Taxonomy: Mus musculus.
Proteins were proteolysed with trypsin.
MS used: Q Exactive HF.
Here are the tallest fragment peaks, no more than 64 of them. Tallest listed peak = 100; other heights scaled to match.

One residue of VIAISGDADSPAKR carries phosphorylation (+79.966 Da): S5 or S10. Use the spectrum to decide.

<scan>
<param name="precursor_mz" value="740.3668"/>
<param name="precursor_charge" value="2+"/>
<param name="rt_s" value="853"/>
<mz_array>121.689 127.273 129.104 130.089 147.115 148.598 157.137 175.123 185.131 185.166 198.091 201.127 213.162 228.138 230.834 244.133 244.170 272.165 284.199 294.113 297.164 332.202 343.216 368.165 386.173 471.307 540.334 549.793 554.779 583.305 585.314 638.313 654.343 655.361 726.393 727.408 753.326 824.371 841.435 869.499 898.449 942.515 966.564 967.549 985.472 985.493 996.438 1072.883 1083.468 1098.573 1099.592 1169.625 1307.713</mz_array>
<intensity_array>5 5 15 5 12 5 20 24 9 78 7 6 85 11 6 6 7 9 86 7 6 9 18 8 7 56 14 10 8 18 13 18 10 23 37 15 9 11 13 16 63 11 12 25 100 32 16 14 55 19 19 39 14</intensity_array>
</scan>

The modification resides on S10; written in full, VIAISGDADS[+79.9663]PAKR. Ion(s) y5 at 638.313, b8 at 727.408 and y7 at 824.371: match for S10, no match for S5.

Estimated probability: 0.99
Fragment assignments: 175.12 -> y1, 185.13 -> int(IA), 185.17 -> a2, 201.13 -> int(IS), 213.16 -> b2, 272.17 -> int(AIS), 284.20 -> b3, 471.31 -> y4, 540.33 -> y5-H3PO4, 638.31 -> y5, 655.36 -> y6-H3PO4, 726.39 -> y7-H3PO4, 727.41 -> b8, 753.33 -> y6, 824.37 -> y7, 898.45 -> y9-H3PO4, 985.47 -> y10-H3PO4, 1083.47 -> y10, 1098.57 -> y11-H3PO4